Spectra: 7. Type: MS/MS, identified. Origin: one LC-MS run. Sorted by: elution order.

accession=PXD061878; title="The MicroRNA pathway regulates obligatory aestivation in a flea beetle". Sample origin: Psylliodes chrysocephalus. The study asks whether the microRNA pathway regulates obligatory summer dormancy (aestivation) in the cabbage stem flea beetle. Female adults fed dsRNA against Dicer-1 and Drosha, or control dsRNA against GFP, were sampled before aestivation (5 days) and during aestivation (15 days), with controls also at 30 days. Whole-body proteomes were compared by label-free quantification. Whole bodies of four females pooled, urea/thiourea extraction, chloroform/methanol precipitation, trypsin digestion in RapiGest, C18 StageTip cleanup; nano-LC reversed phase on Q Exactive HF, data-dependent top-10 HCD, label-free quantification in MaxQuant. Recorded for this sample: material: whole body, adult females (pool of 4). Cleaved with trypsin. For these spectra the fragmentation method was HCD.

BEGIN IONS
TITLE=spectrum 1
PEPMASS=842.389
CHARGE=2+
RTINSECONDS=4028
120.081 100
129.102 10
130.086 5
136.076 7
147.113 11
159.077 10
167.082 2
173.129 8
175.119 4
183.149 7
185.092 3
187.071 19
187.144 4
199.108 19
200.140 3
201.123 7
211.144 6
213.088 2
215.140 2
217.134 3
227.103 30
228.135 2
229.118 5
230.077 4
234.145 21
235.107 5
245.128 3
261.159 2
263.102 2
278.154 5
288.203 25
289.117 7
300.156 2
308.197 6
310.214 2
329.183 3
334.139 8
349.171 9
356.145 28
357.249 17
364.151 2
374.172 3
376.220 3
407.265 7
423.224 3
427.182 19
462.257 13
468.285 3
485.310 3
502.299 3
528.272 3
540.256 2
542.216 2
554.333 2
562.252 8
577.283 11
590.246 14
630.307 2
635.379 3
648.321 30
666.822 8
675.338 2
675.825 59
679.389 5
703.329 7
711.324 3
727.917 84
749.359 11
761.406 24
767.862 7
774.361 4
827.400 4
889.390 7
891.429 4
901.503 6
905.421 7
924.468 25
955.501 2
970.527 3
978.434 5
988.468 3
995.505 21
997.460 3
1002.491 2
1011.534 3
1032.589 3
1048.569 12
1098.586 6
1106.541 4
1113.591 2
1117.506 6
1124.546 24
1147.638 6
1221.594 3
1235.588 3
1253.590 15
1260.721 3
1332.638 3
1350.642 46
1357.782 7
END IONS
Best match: DAFPEEAYIADLDSK
Confidence in the match: confident, 99%
Runners-up: nothing close
Mods: none | Share of listed intensity explained: 64% | Protein's organism: Psylliodes chrysocephalus | Neutral mass: 1682.763 Da
Annotated peaks: 120.08 -> Imm-F; 675.83 -> y12++; 1350.64 -> y12; 227.10 -> internal PE; 648.32 -> y6; 356.15 -> internal PEE; 924.47 -> y8; 761.41 -> y7; 1124.55 -> y10; 234.15 -> y2; 995.51 -> y9; 427.18 -> internal PEEA; 199.11 -> internal PE-CO; 187.07 -> b2; 1253.59 -> y11; 590.25 -> internal PEEAY; 462.26 -> y4; 147.11 -> y1; 577.28 -> y5; 749.36 -> y13++; 159.08 -> a2; 129.10 -> y1-H2O; 349.17 -> y3; 666.82 -> y12-H2O++; 334.14 -> b3; 703.33 -> internal PEEAYI; 201.12 -> internal DL-CO; 136.08 -> Imm-Y; 235.11 -> internal AY; 229.12 -> internal DL; 130.09 -> y1-NH3; 1106.54 -> y10-H2O; 1332.64 -> y12-H2O; 1235.59 -> y11-H2O; 374.17 -> internal FPE; 245.13 -> internal FP; 217.13 -> internal FP-CO; 300.16 -> internal IAD; 364.15 -> internal EAY; 630.31 -> y6-H2O

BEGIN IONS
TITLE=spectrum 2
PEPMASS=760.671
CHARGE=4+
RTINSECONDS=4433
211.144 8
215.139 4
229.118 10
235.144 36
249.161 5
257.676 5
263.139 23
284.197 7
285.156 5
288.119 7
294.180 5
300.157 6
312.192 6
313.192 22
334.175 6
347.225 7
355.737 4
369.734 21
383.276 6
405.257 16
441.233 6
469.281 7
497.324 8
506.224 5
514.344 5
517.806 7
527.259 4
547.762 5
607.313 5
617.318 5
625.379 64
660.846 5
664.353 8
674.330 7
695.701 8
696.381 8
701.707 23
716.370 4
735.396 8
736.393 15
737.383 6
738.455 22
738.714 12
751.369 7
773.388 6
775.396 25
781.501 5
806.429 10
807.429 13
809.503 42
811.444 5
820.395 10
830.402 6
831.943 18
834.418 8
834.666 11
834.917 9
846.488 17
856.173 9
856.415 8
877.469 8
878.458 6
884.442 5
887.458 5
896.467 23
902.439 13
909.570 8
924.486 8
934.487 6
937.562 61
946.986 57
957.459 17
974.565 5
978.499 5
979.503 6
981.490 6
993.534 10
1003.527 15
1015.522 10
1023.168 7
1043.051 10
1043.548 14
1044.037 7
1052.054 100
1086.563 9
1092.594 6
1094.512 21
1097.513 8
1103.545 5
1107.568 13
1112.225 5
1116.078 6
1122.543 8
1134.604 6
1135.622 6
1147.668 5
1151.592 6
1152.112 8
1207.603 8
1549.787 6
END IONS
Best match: RIINQLAQPLTEITQLIHHNMSALER
Confidence in the match: confident, 99%
Runners-up: nothing close
Mods: none | Share of listed intensity explained: 59% | Protein's organism: Psylliodes chrysocephalus | Neutral mass: 3038.655 Da
Annotated peaks: 1052.05 -> y18++; 625.38 -> b5; 937.56 -> b8; 946.99 -> y16++; 809.50 -> b7; 775.40 -> y13++; 701.71 -> y18+++; 896.47 -> y15++; 313.19 -> b5++; 738.46 -> b6; 1094.51 -> y9; 369.73 -> b6++; 831.94 -> y14++; 957.46 -> y8; 405.26 -> b7++; 1003.53 -> y17++; 1043.55 -> y18-NH3++; 1107.57 -> y19-NH3++; 820.40 -> y7; 1043.05 -> y18-H2O++; 211.14 -> internal PL; 1207.60 -> y10; 497.32 -> b4; 469.28 -> b8++; 517.81 -> b9++; 441.23 -> internal PLTE; 1549.79 -> y13; 1151.59 -> y20++; 1116.08 -> y19++; 383.28 -> b3; 312.19 -> internal PLT; 547.76 -> y9++; 660.85 -> y11++; 294.18 -> internal PLT-H2O; 781.50 -> a7; 887.46 -> y15-H2O++; 249.16 -> b4++; 716.37 -> y12-NH3++; 215.14 -> internal LT

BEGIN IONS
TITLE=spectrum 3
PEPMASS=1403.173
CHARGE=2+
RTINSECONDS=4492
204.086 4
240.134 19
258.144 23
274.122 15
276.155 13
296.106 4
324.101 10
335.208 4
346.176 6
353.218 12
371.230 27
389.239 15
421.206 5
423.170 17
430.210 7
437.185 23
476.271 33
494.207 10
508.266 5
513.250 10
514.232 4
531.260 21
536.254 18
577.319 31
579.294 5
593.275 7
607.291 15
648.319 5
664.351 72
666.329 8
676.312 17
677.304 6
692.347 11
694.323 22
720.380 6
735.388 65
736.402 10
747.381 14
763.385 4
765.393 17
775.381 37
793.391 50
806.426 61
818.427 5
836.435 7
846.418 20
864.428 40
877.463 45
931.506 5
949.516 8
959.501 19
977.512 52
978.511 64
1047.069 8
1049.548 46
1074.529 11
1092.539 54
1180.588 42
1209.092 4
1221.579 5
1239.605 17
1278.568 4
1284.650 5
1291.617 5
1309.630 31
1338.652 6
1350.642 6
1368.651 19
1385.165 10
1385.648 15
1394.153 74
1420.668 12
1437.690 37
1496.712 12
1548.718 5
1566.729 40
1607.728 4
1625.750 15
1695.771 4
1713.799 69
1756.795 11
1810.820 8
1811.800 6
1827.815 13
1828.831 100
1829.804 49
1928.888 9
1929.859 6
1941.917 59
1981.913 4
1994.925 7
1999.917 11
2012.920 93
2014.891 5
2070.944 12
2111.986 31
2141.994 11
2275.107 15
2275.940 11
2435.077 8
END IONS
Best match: EKLC(+57.02)YVALDFEQEMATAAASTSLEK
Confidence in the match: confident, 99%
Runners-up: nothing close
Mods: carbamidomethylation on C4 | Share of listed intensity explained: 80% | Protein's organism: Psylliodes chrysocephalus | Neutral mass: 2804.331 Da
Annotated peaks: 1828.83 -> y17; 1394.15 -> parent-H2O++; 664.35 -> y6; 1713.80 -> y16; 735.39 -> y7; 978.51 -> y10; 806.43 -> y8; 1941.92 -> y18; 1092.54 -> b9; 977.51 -> b8; 793.39 -> b6; 1049.55 -> y11; 877.46 -> y9; 1180.59 -> y12; 864.43 -> b7; 1566.73 -> y15; 775.38 -> b6-H2O; 1437.69 -> y14; 476.27 -> y4; 1309.63 -> y13; 577.32 -> y5; 371.23 -> b3; 437.19 -> internal LC(+57.02)Y; 258.14 -> b2; 694.32 -> b5; 531.26 -> b4; 846.42 -> b7-H2O; 959.50 -> b8-H2O; 240.13 -> b2-H2O; 1368.65 -> b11; 536.25 -> internal LC(+57.02)YV; 676.31 -> b5-H2O; 423.17 -> internal C(+57.02)YV; 1239.61 -> b10; 765.39 -> a6; 274.12 -> internal LC(+57.02); 1625.75 -> b13; 389.24 -> y3; 1827.82 -> b15; 276.16 -> y2; 353.22 -> b3-H2O; 1420.67 -> y14-NH3; 1496.71 -> b12; 2070.94 -> b18; 1074.53 -> b9-H2O; 1999.92 -> b17; 1756.80 -> b14; 2141.99 -> b19; 324.10 -> internal C(+57.02)Y; 494.21 -> internal C(+57.02)YVA; 513.25 -> b4-H2O; 1928.89 -> b16; 666.33 -> a5; 949.52 -> a8; 836.44 -> a7; 1994.93 -> y19-H2O; 1350.64 -> b11-H2O; 1338.65 -> y24++; 1811.80 -> y17-NH3; 1548.72 -> y15-H2O; 1291.62 -> y13-H2O; 296.11 -> internal C(+57.02)Y-CO; 1981.91 -> b17-H2O; 514.23 -> b4-NH3; 1607.73 -> b13-H2O

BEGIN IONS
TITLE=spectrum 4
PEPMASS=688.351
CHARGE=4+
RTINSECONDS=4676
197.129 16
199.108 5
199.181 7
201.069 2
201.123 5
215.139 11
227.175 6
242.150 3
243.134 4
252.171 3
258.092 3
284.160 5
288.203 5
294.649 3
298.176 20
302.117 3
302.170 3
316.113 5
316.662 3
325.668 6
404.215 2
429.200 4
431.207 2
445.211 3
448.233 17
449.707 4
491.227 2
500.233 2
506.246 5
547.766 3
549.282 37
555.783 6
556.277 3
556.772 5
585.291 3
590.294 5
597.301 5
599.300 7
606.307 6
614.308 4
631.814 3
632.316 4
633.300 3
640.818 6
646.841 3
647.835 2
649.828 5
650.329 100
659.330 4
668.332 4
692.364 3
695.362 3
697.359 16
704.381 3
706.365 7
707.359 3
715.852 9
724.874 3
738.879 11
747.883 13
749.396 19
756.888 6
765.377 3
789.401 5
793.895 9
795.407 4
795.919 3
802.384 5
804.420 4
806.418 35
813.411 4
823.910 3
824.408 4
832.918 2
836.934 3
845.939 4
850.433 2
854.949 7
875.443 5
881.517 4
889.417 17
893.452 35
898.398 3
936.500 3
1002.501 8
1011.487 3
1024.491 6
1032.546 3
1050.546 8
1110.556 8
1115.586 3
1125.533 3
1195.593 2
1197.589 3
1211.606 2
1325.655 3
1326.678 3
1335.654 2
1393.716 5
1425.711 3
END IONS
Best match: LTTPTYGDLNHLVSLTMSGVTTC(+57.02)LR
Confidence in the match: confident, 99%
Runners-up: nothing close
Mods: carbamidomethylation on C23 | Share of listed intensity explained: 54% | Protein's organism: Psylliodes chrysocephalus | Neutral mass: 2749.375 Da
Annotated peaks: 650.33 -> y5; 549.28 -> y4; 893.45 -> y8; 806.42 -> y7; 298.18 -> b3-H2O; 749.40 -> y6; 448.23 -> y3; 197.13 -> b2-H2O; 747.88 -> b14-H2O++; 215.14 -> b2; 854.95 -> b16-H2O++; 1024.49 -> y9; 325.67 -> y5++; 756.89 -> b14++; 199.11 -> internal TP; 284.16 -> internal SLT-H2O; 875.44 -> y8-H2O; 201.12 -> internal SL; 288.20 -> y2; 632.32 -> y5-H2O; 804.42 -> b15-H2O++; 1125.53 -> y10; 316.66 -> y5-H2O++; 1326.68 -> b12; 633.30 -> y5-NH3; 1325.66 -> y12; 302.17 -> internal SLT; 431.21 -> y3-NH3

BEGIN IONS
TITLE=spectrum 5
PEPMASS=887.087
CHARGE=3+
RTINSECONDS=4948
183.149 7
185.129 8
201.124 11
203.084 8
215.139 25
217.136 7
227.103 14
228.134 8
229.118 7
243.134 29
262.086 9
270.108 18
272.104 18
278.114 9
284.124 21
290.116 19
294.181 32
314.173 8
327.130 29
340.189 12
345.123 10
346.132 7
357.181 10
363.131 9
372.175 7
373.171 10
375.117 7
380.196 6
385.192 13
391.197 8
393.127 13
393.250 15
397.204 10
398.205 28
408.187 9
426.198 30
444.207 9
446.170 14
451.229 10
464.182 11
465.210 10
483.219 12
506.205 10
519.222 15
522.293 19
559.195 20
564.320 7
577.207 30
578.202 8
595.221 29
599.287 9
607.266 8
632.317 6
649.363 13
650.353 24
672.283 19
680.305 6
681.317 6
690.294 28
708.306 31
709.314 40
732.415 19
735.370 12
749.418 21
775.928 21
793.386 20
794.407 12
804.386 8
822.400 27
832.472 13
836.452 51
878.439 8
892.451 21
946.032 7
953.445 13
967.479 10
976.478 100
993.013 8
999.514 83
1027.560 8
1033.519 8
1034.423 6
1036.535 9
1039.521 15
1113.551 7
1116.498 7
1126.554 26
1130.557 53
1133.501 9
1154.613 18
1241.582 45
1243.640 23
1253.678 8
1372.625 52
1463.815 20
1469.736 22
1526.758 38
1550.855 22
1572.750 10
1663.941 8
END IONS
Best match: TTC(+57.02)TMIPGDGVGPELMYSVQEVFK
Confidence in the match: confident, 99%
Runners-up: nothing close
Mods: carbamidomethylation on C3 | Share of listed intensity explained: 47% | Protein's organism: Psylliodes chrysocephalus | Neutral mass: 2658.239 Da
Annotated peaks: 976.48 -> y18++; 999.51 -> y8; 1130.56 -> y9; 836.45 -> y7; 1526.76 -> y13; 294.18 -> y2; 708.31 -> b6; 426.20 -> internal PGDGV; 577.21 -> b5-H2O; 327.13 -> internal PGDG; 595.22 -> b5; 690.29 -> b6-H2O; 650.35 -> y5; 1243.64 -> y10; 1469.74 -> y12; 284.12 -> internal GPE; 749.42 -> y6; 522.29 -> y4; 270.11 -> internal PGD; 393.25 -> y3; 446.17 -> b4-H2O; 393.13 -> internal C(+57.02)TM; 483.22 -> internal PGDGVG; 735.37 -> y12++; 340.19 -> internal PEL; 464.18 -> b4; 967.48 -> y18-H2O++; 345.12 -> b3-H2O; 1133.50 -> b11; 363.13 -> b3; 444.21 -> internal SVQE; 375.12 -> internal C(+57.02)TM-H2O; 1034.42 -> b10

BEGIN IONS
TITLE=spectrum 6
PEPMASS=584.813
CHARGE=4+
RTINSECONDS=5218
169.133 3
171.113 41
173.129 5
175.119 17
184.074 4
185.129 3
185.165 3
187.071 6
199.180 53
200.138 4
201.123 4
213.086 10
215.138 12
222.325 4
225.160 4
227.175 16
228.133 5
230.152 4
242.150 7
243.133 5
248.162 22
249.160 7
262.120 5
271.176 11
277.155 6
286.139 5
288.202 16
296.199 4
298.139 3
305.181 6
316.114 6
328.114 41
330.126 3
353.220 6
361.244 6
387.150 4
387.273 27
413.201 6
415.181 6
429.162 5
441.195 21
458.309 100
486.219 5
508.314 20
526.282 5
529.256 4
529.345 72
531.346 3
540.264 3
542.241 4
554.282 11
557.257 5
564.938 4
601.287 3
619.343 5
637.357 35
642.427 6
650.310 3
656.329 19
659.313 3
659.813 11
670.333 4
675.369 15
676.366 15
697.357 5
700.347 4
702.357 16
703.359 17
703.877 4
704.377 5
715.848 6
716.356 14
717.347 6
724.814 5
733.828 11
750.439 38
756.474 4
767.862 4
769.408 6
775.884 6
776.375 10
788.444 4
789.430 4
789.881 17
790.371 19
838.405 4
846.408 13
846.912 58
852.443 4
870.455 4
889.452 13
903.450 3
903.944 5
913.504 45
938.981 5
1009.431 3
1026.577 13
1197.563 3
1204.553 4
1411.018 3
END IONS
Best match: AVVGEEALTPDDLLYLEFLTK
Confidence in the match: confident, 99%
Runners-up: nothing close
Mods: none | Share of listed intensity explained: 33% | Protein's organism: Psylliodes chrysocephalus | Neutral mass: 2335.223 Da
Annotated peaks: 913.50 -> y7; 328.11 -> internal PDD; 171.11 -> b2; 750.44 -> y6; 637.36 -> y5; 248.16 -> y2; 441.20 -> internal PDDL; 508.31 -> y4; 656.33 -> b7; 676.37 -> y11-H2O++; 1026.58 -> y8; 554.28 -> internal PDDLL; 769.41 -> b8; 316.11 -> internal GEE; 717.35 -> internal PDDLLY; 415.18 -> internal VGEE; 361.24 -> y3; 429.16 -> internal TPDD; 619.34 -> y5-H2O; 286.14 -> internal VGE; 852.44 -> b9-H2O; 387.15 -> internal GEEA; 870.46 -> b9; 230.15 -> y2-H2O; 1197.56 -> b12

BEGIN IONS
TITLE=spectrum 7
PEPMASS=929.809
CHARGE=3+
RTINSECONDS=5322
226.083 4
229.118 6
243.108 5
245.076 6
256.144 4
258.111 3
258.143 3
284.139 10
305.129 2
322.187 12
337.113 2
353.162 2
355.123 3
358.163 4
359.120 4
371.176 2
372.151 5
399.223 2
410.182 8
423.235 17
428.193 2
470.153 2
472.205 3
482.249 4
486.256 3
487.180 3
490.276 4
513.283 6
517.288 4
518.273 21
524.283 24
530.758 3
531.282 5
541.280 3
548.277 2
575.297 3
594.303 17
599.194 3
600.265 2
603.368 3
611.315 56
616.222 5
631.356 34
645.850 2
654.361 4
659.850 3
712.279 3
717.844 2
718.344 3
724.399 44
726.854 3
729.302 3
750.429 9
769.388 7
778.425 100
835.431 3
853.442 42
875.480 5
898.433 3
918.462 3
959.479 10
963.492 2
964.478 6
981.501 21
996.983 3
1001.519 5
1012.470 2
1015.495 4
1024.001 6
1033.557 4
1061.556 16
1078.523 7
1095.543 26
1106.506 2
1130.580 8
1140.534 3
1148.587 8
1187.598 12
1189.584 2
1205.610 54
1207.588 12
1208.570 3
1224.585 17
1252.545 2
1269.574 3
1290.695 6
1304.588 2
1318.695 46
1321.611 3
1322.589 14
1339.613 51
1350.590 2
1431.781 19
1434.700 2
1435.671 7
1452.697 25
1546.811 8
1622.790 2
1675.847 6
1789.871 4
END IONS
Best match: QGVLHLFPWSGIIDENQELSTTFR
Confidence in the match: confident, 99%
Runners-up: nothing close
Mods: none | Share of listed intensity explained: 82% | Protein's organism: Psylliodes chrysocephalus | Neutral mass: 2786.405 Da
Annotated peaks: 778.43 -> b7-NH3; 611.32 -> y5; 1205.61 -> b11-NH3; 1339.61 -> y11; 1318.70 -> b12-NH3; 724.40 -> y6; 853.44 -> y7; 631.36 -> b6-NH3; 1095.54 -> y9; 1452.70 -> y12; 524.28 -> y4; 981.50 -> y8; 518.27 -> b5-NH3; 1431.78 -> b13-NH3; 1224.59 -> y10; 423.24 -> y3; 1061.56 -> b9-NH3; 1322.59 -> y11-NH3; 322.19 -> y2; 284.14 -> internal PW; 959.48 -> b17-NH3++; 1546.81 -> b14-NH3; 1148.59 -> b10-NH3; 1078.52 -> y9-NH3; 1435.67 -> y12-NH3; 1675.85 -> b15-NH3; 229.12 -> internal ID; 1024.00 -> b18-NH3++; 245.08 -> internal DE; 964.48 -> y8-NH3; 875.48 -> b8-NH3; 243.11 -> internal NQ; 372.15 -> internal ENQ; 531.28 -> b9-NH3++; 256.14 -> internal PW-CO; 654.36 -> internal PWSGII; 358.16 -> internal IDE; 482.25 -> y8-H2O++; 359.12 -> internal DEN; 517.29 -> b5-H2O; 541.28 -> internal PWSGI; 996.98 -> y17++; 258.11 -> internal QE; 487.18 -> internal DENQ; 1321.61 -> y11-H2O; 835.43 -> y7-H2O; 659.85 -> b12-NH3++; 258.14 -> internal SGI; 472.21 -> internal IDEN; 718.34 -> y12-NH3++; 726.85 -> y12++; 428.19 -> internal PWSG; 548.28 -> y9++; 1622.79 -> y14; 963.49 -> y8-H2O; 399.22 -> internal GIID; 717.84 -> y12-H2O++